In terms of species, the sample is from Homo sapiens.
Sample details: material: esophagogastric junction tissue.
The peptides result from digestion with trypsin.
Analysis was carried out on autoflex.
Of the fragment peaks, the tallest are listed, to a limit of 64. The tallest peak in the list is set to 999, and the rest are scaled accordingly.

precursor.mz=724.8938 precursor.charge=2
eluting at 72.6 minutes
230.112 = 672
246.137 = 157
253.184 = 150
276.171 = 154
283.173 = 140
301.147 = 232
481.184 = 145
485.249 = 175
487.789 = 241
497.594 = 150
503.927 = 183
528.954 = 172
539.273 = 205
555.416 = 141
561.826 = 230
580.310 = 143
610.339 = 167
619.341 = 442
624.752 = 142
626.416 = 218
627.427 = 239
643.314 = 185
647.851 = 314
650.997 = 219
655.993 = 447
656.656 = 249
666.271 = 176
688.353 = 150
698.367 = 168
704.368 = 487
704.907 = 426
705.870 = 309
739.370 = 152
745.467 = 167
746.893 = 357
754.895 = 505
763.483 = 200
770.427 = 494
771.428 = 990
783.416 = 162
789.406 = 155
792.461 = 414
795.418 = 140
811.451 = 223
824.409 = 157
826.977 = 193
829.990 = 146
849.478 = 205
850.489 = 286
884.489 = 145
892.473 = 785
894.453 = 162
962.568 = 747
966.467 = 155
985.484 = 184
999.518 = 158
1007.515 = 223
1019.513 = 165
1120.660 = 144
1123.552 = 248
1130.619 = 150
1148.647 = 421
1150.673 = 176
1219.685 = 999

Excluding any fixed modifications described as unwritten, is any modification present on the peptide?
No.

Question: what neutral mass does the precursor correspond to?
1447.773 Da, where the mass equals 2 times (m/z − 1.00728).

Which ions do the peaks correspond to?
y(2) (230.112), y(3) (301.147), y(10) (1123.552), b(7) (792.461), b(8) (849.478), b(9) (962.568), b(10) (1148.647), b(11) (1219.685), b(11) 2+ (610.339), b(10)-H2O (1130.619)

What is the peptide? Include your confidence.
1. VLLSLEHGLWAPN - 0.98